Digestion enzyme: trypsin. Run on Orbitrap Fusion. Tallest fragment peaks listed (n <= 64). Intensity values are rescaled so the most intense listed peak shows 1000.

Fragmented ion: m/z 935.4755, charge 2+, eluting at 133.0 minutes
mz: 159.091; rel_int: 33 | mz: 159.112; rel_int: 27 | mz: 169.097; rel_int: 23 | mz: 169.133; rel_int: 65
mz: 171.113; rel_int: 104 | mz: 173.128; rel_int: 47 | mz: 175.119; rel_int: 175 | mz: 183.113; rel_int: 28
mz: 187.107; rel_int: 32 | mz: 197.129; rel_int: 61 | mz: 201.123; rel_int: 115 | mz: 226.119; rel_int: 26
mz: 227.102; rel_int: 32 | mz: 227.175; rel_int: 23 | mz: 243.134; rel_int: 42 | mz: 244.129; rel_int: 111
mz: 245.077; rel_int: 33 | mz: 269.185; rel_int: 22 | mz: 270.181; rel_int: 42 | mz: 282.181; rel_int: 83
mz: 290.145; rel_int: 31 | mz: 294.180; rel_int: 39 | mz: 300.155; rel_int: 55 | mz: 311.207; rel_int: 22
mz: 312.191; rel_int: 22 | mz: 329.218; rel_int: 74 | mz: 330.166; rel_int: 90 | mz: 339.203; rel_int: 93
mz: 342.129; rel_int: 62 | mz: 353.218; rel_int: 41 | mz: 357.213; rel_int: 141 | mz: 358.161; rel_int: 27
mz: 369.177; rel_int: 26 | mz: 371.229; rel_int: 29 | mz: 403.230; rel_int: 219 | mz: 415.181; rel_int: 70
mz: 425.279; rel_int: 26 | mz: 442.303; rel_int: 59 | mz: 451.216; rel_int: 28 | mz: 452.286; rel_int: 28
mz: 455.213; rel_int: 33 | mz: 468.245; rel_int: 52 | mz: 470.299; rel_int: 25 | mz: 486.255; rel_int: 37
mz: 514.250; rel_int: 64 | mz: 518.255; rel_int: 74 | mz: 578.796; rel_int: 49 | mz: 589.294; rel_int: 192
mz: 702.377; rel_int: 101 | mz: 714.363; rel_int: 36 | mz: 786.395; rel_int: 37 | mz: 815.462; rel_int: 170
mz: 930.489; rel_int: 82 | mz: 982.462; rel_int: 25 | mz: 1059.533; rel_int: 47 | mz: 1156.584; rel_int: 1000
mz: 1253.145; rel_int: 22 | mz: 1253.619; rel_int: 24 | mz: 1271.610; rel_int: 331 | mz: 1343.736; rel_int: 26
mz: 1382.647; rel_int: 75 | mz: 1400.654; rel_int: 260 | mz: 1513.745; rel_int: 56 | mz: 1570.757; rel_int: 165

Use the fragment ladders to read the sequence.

The precursor m/z of 935.4755 at charge 2+ translates to a neutral mass of 1868.936 Da.

With water plus a proton (19.018) as the starting point, the y ladder from the C-terminus reads:
y1 175.119: +156.101 = R
y2 290.145: +115.026 = D
y3 403.230: +113.085 = L/I
y4 518.255: +115.025 = D
y5 589.294: +71.039 = A
y6 702.377: +113.083 = L/I
y7 815.462: +113.085 = L/I
y8 930.489: +115.027 = D
y9 1059.533: +129.044 = E
y10 1156.584: +97.051 = P
y11 1271.610: +115.026 = D
y12 1400.654: +129.044 = E
y13 1513.745: +113.091 = L/I
y14 1570.757: +57.012 = G
Beyond the last y ion, up to the whole peptide (MH+): 299.19 = residues left unassigned

The b ladder begins at 1.007 (a proton) and is read from the N-terminus:
b2 201.123: +200.116 = a gap that may be L/I + S, or T + V (this step gives no order)
b ion 357.213: +156.090 = a gap that may be R, or G + V (this step gives no order)
b ion 470.299: +113.086 = L/I
b ion 714.363: +244.064 = a gap that may be D + E (this step gives no order)

The complement of y 1570.757 lies 99.07 from b 201.123: V

What the steps support is (200.116 Da)VGLEDPEDLLADLDR; they leave the rest open. L is written for L/I.

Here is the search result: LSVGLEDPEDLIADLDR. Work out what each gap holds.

200.116 Da is LS, whose residues add up to 200.116.
Calculated mass 1868.937 Da; observed 1868.936 Da.

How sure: high
Marked peaks: 175.12 = y1, 290.15 = y2, 403.23 = y3, 518.26 = y4, 589.29 = y5, 702.38 = y6, 815.46 = y7, 930.49 = y8, 1059.53 = y9, 1156.58 = y10, 578.80 = y10(2+), 1271.61 = y11, 1400.65 = y12, 1513.75 = y13, 1570.76 = y14, 201.12 = b2, 357.21 = b4, 470.30 = b5, 714.36 = b7, 1382.65 = y12-18, 183.11 = b2-18, 282.18 = b3-18, 339.20 = b4-18, 452.29 = b5-18, 173.13 = a2, 329.22 = a4, 442.30 = a5, 159.11 = int(SV-28), 169.10 = int(SV-18), 171.11 = int(GL), 187.11 = int(SV), 226.12 = int(SVG-18), 227.10 = int(PE), 227.18 = int(LI), 243.13 = int(LE), 244.13 = int(SVG), 245.08 = int(ED), 270.18 = int(VGL), 300.16 = int(GLE), 342.13 = int(EDP), 358.16 = int(LED), 415.18 = int(GLED), 455.21 = int(LEDP)